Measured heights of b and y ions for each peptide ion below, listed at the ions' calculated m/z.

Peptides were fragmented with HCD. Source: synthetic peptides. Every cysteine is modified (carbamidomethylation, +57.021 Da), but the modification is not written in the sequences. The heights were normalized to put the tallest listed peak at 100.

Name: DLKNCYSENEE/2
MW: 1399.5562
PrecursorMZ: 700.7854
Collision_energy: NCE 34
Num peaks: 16
148.060 100 y1
229.118 26 b2
277.103 21 y2
357.213 18 b3
391.146 23 y3
441.195 6 b7²⁺
471.256 38 b4
562.737 3 b9²⁺
607.221 6 y5
627.259 11 b10²⁺
631.287 33 b5
794.350 27 b6
881.382 15 b7
1010.425 17 b8
1124.468 15 b9
1172.452 9 y9

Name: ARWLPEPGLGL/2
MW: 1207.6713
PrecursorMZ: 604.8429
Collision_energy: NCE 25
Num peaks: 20
132.102 6 y1
189.123 29 y2
302.207 5 y3
377.206 1 b6²⁺
414.225 2 b3
425.732 2 b7²⁺
454.243 11 b8²⁺
456.282 81 y5
510.785 25 b9²⁺
527.309 44 b4
539.296 15 b10²⁺
585.324 2 y6
624.362 2 b5
682.377 25 y7
753.404 100 b6
795.461 1 y8
850.457 2 b7
907.478 39 b8
1020.562 40 b9
1077.584 13 b10

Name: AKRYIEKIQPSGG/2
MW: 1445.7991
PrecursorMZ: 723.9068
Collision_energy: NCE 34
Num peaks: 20
133.061 2 y2
200.139 2 b2
220.093 23 y3
317.146 100 y4
356.240 6 b3
381.219 2 b6²⁺
445.204 5 y5
445.266 7 b7²⁺
501.808 8 b8²⁺
519.304 3 b4
565.838 18 b9²⁺
614.364 5 b10²⁺
632.388 6 b5
657.880 4 b11²⁺
686.383 4 y7
761.430 18 b6
815.426 2 y8
889.525 27 b7
1002.609 23 b8
1130.668 64 b9

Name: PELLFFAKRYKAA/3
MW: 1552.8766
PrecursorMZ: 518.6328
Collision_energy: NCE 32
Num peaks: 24
161.092 13 y2
227.103 92 b2
289.187 5 y3
340.187 34 b3
368.727 3 y6²⁺
404.245 7 y7²⁺
452.250 3 y4
453.271 10 b4
477.780 22 y8²⁺
551.314 62 y9²⁺
551.824 36 b9²⁺
600.339 7 b5
607.856 61 y10²⁺
608.352 49 y5
664.398 100 y11²⁺
697.403 6 b11²⁺
728.919 86 y12²⁺
736.446 16 y6
747.408 2 b6
807.484 27 y7
954.552 23 y8
1101.620 18 y9
1102.641 9 b9
1214.704 3 y10

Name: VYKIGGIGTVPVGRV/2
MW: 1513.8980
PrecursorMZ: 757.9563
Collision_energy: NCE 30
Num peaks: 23
263.139 11 b2
331.209 6 y3
391.234 17 b3
430.277 2 y4
504.318 40 b4
527.330 37 y5
561.340 9 b5
618.361 8 b6
626.398 7 y6
626.890 64 y13²⁺
699.417 3 b14²⁺
708.422 23 y14²⁺
727.446 9 y7
731.445 10 b7
784.468 44 y8
788.466 1 b8
889.514 2 b9
897.552 9 y9
954.573 21 y10
988.583 6 b10
1011.595 100 y11
1124.679 54 y12
1252.774 8 y13

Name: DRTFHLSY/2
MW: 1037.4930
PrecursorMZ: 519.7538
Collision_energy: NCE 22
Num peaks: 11
182.081 1 y1
269.113 5 y2
329.159 5 b5²⁺
382.197 2 y3
385.701 11 b6²⁺
429.217 18 b7²⁺
462.240 3 y7²⁺
519.256 2 y4
520.251 100 b4
657.310 5 b5
770.394 4 b6